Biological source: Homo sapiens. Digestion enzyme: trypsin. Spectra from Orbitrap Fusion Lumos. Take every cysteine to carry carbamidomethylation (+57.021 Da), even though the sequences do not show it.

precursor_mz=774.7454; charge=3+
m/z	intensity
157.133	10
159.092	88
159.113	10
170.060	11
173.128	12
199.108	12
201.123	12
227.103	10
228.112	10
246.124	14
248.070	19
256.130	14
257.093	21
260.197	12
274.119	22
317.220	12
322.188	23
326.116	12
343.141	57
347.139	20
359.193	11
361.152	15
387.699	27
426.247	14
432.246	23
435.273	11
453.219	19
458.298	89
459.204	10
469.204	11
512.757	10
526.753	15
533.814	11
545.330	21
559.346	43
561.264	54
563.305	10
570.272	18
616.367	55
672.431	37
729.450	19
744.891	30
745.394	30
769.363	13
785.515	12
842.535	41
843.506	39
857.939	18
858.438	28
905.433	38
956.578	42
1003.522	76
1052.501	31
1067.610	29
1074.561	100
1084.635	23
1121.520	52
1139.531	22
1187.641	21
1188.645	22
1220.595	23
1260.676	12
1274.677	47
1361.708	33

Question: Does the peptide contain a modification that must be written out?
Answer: No modification to report.

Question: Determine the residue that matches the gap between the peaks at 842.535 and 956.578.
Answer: Gap 114.043: asparagine (N), residue mass 114.043.

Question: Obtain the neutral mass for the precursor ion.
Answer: (m/z − 1.00728) × 3 = 2321.214 Da.

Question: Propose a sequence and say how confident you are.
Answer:
1) AIHIHSDMFSVQNGLLTPTLK [0.99]

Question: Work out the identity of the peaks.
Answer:
a2: 157.133
int. TP: 199.108
y2: 260.197
b3: 322.188
b7++: 387.699
b4: 435.273
b8++: 453.219
y4: 458.298
b9++: 526.753
y10-H2O++: 533.814
y5: 559.346
b10-H2O++: 561.264
b10++: 570.272
y6: 672.431
b14++: 769.363
y7: 785.515
y8: 842.535
b8: 905.433
y9: 956.578
b9: 1052.501
y10-NH3: 1067.610
y10: 1084.635
b10-H2O: 1121.520
b10: 1139.531
b11-H2O: 1220.595